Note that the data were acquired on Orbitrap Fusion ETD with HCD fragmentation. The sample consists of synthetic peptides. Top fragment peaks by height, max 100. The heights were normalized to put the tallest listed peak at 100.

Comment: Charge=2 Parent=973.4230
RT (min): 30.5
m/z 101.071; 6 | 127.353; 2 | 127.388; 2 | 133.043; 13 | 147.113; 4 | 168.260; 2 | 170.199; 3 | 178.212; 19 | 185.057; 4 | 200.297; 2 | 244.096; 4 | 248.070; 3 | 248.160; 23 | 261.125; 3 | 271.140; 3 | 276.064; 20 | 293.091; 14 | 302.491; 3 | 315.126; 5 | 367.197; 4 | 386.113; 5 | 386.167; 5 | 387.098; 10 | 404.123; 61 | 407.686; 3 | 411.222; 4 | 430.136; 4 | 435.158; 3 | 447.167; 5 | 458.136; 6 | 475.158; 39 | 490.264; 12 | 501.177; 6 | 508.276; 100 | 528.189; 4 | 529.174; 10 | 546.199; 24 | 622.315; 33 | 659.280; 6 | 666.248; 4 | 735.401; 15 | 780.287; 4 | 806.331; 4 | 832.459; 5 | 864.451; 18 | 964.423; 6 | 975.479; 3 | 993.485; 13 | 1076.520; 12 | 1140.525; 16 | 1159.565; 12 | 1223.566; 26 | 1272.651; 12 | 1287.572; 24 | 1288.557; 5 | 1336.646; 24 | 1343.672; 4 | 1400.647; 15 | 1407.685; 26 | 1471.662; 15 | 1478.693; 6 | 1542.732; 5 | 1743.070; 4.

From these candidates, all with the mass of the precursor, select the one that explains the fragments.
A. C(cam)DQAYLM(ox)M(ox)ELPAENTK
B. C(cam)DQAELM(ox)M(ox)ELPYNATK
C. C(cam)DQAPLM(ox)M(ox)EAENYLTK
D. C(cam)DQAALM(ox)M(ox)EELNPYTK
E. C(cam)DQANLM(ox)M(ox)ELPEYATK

D (C(cam)DQAALM(ox)M(ox)EELNPYTK). Matching the b and y ions to the spectrum gives 7 for A, 7 for B, 7 for C, 19 for D and 7 for E.

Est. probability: 99%
Ions assigned:
m/z 147.113: y1
m/z 248.160: y2
m/z 411.222: y3
m/z 508.276: y4
m/z 622.315: y5
m/z 735.401: y6
m/z 864.451: y7
m/z 993.485: y8
m/z 1140.525: y9
m/z 1287.572: y10
m/z 1400.647: y11
m/z 1471.662: y12
m/z 1542.732: y13
m/z 276.064: b2
m/z 404.123: b3
m/z 475.158: b4
m/z 546.199: b5
m/z 659.280: b6
m/z 806.331: b7
m/z 490.264: y4-H2O
m/z 975.479: y8-H2O
m/z 1076.520: y9-CH4SO
m/z 1223.566: y10-CH4SO
m/z 1336.646: y11-CH4SO
m/z 1407.685: y12-CH4SO
m/z 386.113: b3-H2O
m/z 387.098: b3-NH3
m/z 458.136: b4-NH3
m/z 528.189: b5-H2O
m/z 529.174: b5-NH3
m/z 133.043: a1
m/z 248.070: a2
m/z 447.167: a4
m/z 964.423: precursor-H2O++
m/z 244.096: internal DQ
m/z 261.125: internal LM(ox)
m/z 271.140: internal QAA
m/z 315.126: internal DQA
m/z 386.167: internal DQAA
m/z 101.071: imm(Q)
m/z 1288.557: y10 isotope